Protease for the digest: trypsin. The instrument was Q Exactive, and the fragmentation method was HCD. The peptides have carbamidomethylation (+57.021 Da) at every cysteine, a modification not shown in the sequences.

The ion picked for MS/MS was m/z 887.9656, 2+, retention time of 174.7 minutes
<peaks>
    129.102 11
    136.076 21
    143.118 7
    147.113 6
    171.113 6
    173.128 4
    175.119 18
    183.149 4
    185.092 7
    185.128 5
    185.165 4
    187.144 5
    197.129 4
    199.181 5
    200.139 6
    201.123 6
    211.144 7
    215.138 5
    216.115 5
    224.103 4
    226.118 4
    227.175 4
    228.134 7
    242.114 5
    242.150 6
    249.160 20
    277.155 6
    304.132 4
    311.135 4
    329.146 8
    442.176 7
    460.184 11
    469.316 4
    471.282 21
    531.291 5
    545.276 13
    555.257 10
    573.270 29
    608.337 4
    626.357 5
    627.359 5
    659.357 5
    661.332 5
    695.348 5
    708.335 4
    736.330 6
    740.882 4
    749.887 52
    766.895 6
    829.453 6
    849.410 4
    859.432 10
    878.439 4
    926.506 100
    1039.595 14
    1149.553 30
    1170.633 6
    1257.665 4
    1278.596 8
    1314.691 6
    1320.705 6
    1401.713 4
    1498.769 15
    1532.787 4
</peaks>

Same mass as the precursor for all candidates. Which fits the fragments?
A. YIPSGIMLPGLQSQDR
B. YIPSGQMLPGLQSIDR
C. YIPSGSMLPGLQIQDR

C, namely YIPSGSMLPGLQIQDR.

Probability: 0.99
Peak assignments:
| m/z | ion |
|---|---|
| 136.076 | imm Y |
| 143.118 | internal GL-CO |
| 171.113 | internal GL |
| 175.119 | y(1) |
| 183.149 | internal IP-CO |
| 185.092 | internal PS |
| 211.144 | internal IP |
| 224.103 | internal PSG-H2O |
| 242.114 | internal PSG |
| 242.150 | internal LQ |
| 249.160 | a(2) |
| 277.155 | b(2) |
| 329.146 | internal PSGS |
| 460.184 | internal PSGSM |
| 531.291 | y(4) |
| 573.270 | internal PSGSML |
| 708.335 | a(7) |
| 736.330 | b(7) |
| 740.882 | y(14)-H2O^2 |
| 749.887 | y(14)^2 |
| 829.453 | y(7) |
| 849.410 | b(8) |
| 926.506 | y(8) |
| 1039.595 | y(9) |
| 1170.633 | y(10) |
| 1257.665 | y(11) |
| 1314.691 | y(12) |
| 1401.713 | y(13) |
| 1498.769 | y(14) |